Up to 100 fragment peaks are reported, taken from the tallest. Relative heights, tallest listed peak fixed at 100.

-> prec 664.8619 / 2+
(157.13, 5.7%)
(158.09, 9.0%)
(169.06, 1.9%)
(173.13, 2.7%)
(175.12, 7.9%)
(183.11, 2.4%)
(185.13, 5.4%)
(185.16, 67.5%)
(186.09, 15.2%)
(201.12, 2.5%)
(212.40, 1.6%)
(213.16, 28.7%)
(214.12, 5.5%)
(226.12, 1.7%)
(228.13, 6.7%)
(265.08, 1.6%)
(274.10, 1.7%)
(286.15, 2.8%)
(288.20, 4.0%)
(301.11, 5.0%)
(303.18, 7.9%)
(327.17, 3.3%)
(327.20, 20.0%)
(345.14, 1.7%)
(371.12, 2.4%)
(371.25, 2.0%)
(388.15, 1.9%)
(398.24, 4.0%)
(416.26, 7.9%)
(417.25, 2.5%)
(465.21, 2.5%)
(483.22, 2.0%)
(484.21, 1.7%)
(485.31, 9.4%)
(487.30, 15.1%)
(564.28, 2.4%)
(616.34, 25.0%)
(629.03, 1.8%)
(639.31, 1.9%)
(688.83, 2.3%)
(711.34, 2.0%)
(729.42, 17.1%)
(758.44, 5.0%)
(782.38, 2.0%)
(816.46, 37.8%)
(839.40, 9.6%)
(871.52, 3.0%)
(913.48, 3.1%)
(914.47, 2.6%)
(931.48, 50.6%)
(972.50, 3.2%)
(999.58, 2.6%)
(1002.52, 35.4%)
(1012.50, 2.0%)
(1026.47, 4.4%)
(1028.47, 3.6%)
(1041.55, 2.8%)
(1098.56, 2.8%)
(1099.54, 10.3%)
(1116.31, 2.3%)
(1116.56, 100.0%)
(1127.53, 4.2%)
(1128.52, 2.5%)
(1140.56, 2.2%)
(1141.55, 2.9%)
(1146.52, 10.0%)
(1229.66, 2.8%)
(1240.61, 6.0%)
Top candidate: VINADSLEAIQR
Probability correct: 99%
Mods: none | Chemical formula: C56H97N17O20 | Monoisotopic mass: 1327.7096 Da | Share of listed intensity explained: 78% | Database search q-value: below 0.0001 | Source protein: Sulfur oxygenase reductase (sor, O66762) | Organism: Aquifex aeolicus | Neutral mass: 1327.709 Da
Ion assignments: [(157.13, "internal AI-CO"), (158.09, "y1-NH3"), (175.12, "y1"), (185.13, "internal AI"), (185.16, "a2"), (186.09, "internal NA"), (213.16, "b2"), (228.13, "internal IN"), (274.10, "internal ADS"), (286.15, "y2-NH3"), (301.11, "internal NAD"), (303.18, "y2"), (327.20, "b3"), (388.15, "internal NADS"), (398.24, "b4"), (416.26, "y3"), (487.30, "y4"), (616.34, "y5"), (729.42, "y6"), (816.46, "y7"), (931.48, "y8"), (1002.52, "y9"), (1098.56, "y10-H2O"), (1099.54, "y10-NH3"), (1116.56, "y10")]
Further peaks fit a co-eluting peptide: LSEGAISSVPQLK, charge 2, m/z 664.87; its peaks: b2 201.12, y4 485.31, y7 758.44, y8 871.52, y10 999.58

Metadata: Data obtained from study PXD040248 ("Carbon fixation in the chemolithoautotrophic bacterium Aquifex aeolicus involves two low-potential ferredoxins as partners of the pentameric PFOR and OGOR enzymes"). The biological source of the sample is Aquifex aeolicus. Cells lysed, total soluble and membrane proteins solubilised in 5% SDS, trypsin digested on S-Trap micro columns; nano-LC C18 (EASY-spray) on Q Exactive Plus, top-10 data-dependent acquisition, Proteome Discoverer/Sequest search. Sample conditions: strain: VF5; material: cells; medium: SME mineral medium with H2/CO2 and thiosulfate; time: late exponential phase; extract: soluble fraction. Proteolysis was carried out with trypsin. Dissociation method: HCD.